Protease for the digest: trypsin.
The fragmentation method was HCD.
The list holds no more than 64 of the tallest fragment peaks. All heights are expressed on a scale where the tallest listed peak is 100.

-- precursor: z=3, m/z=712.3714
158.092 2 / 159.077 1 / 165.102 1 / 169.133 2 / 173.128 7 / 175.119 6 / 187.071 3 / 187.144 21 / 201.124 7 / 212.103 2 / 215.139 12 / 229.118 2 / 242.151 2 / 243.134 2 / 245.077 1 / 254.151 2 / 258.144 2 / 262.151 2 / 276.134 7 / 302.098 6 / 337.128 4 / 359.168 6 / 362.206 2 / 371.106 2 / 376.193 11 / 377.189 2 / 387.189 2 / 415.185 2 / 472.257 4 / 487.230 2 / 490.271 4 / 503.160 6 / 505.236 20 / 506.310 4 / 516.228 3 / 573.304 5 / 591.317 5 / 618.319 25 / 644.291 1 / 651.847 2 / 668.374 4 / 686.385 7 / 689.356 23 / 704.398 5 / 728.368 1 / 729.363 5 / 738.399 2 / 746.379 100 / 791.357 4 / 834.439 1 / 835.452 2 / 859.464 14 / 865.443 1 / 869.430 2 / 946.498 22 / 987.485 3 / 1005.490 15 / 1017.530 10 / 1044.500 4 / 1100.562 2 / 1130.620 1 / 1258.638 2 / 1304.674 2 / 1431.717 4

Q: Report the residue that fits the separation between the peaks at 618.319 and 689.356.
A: gap=71.037; residue=alanine (A); residue mass=71.037

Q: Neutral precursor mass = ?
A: By the relation M = (m/z − 1.00728) × 3, M is 2134.092 Da.

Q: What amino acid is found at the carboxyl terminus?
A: Arginine, R.

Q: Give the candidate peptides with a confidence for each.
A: TIFQTIGEDLASLGALENSR
Estimated confidence: confident

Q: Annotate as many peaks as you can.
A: y1-NH3 158.09 | internal AS 159.08 | internal SL-CO 173.13 | y1 175.12 | internal GE 187.07 | a2 187.14 | internal SL 201.12 | b2 215.14 | internal DL 229.12 | internal LGA 242.15 | internal LE 243.13 | internal ED 245.08 | internal SLG 258.14 | y2 262.15 | internal FQ 276.13 | internal GED 302.10 | y3-NH3 359.17 | b3 362.21 | y3 376.19 | internal DLAS 387.19 | internal IGED 415.19 | b4-H2O 472.26 | y4-H2O 487.23 | b4 490.27 | y4 505.24 | b5-H2O 573.30 | b5 591.32 | y5 618.32 | b6-H2O 686.39 | y6 689.36 | b6 704.40 | y7-H2O 728.37 | y7 746.38 | y8 859.46 | y9 946.50 | b9-H2O 987.49 | b9 1005.49 | y10 1017.53 | b10-H2O 1100.56 | y11 1130.62 | b12-H2O 1258.64 | y14 1431.72

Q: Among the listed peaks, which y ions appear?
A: y1, y2, y3, y4, y5, y6, y7, y8, y9, y10, y11 and y14.